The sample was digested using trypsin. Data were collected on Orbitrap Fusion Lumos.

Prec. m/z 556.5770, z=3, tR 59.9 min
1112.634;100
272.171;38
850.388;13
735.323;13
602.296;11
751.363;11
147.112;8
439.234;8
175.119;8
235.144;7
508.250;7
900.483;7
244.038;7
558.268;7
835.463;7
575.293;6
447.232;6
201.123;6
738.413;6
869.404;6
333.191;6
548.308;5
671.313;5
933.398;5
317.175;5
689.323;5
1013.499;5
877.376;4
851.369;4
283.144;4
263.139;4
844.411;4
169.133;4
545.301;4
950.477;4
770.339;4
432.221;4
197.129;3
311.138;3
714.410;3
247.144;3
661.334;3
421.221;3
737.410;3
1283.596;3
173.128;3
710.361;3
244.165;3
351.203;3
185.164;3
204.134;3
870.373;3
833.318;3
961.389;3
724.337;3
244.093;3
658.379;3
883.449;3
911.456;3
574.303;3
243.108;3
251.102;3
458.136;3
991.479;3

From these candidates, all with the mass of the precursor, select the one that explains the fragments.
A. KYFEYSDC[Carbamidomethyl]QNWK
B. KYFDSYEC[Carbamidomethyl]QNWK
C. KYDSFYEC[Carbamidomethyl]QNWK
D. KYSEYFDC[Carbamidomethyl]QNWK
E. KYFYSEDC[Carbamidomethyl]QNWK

Option E. Ion matches (b and y): 7 for A, 7 for B, 6 for C, 7 for D and 9 for E.

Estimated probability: 99%
Assignments: 735.323 y5, 602.296 b4, 147.112 y1, 439.234 b3, 558.268 y4-NH3, 575.293 y4, 447.232 y3, 333.191 y2, 671.313 b5-H2O, 933.398 b7, 689.323 b5, 661.334 a5, 421.221 b3-H2O, 833.318 y6-NH3, 961.389 y7-H2O, 574.303 a4